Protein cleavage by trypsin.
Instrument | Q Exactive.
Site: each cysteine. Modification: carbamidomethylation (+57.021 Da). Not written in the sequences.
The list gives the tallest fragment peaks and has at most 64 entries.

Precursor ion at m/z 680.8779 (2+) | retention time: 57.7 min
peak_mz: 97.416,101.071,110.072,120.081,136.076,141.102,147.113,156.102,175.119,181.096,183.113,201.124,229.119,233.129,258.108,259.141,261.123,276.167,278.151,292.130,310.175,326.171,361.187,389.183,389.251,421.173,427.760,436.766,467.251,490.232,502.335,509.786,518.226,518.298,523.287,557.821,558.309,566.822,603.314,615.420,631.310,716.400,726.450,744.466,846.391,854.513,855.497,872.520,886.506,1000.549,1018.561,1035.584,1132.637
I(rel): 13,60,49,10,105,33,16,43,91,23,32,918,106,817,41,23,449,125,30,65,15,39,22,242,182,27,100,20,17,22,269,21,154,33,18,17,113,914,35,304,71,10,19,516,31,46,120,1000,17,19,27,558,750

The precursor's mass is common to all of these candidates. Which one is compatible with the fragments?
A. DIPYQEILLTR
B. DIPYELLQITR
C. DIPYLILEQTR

Answer: A

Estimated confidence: 0.99
Peak labels:
| m/z | ion |
|---|---|
| 101.07 | imm Q |
| 136.08 | imm Y |
| 175.12 | y1+ |
| 201.12 | a2+ |
| 229.12 | b2+ |
| 233.13 | internal PY-CO |
| 258.11 | internal QE |
| 259.14 | y2-NH3+ |
| 261.12 | internal PY |
| 276.17 | y2+ |
| 292.13 | internal YQ |
| 326.17 | b3+ |
| 389.18 | internal PYQ |
| 389.25 | y3+ |
| 421.17 | internal YQE |
| 427.76 | y7-H2O++ |
| 436.77 | y7++ |
| 502.34 | y4+ |
| 509.79 | y8-NH3++ |
| 518.23 | internal PYQE |
| 518.30 | y8++ |
| 557.82 | y9-H2O++ |
| 558.31 | y9-NH3++ |
| 566.82 | y9++ |
| 615.42 | y5+ |
| 631.31 | internal PYQEI |
| 726.45 | y6-H2O+ |
| 744.47 | y6+ |
| 854.51 | y7-H2O+ |
| 855.50 | y7-NH3+ |
| 872.52 | y7+ |
| 1018.56 | y8-NH3+ |
| 1035.58 | y8+ |
| 1132.64 | y9+ |